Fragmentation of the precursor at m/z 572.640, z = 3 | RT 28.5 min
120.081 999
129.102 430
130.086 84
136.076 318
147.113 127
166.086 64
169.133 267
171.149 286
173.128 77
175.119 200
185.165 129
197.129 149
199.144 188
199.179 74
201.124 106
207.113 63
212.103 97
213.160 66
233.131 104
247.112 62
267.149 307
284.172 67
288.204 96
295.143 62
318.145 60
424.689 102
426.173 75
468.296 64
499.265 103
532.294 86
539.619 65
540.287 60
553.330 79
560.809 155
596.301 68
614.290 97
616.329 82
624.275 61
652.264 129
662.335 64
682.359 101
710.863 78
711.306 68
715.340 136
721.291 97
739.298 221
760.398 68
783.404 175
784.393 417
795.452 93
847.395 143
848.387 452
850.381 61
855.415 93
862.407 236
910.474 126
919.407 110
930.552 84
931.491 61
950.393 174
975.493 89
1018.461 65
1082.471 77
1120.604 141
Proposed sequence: VPVGDQPLDIEHQIR, 99%
Molecular formula: C75H122N22O24
Calculated mass: 1714.9002 Da
Intensity explained: 18%
Cleavages seen: 9 of 14
Order not shown by the fragments: G4-Q6, P7-L8, E11-Q13
Fragment ions: a2 (169.133); y1 (175.119); y9^2 (560.809); b2 (197.129); y9 (1120.604); y7 (910.474); y5 (682.359); y2 (288.204); y6 (795.452); y10-17^2 (616.329); y12^2 (710.863); y13^2 (760.398); b6 (596.301); y14^3 (539.619)

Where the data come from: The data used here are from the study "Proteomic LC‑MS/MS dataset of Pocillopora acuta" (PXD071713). Species of origin: Pocillopora acuta. The sample: material: whole larvae (pool of 10); time: planula larva. Protease: trypsin. MS/MS on Q Exactive HF, fragmentation by HCD.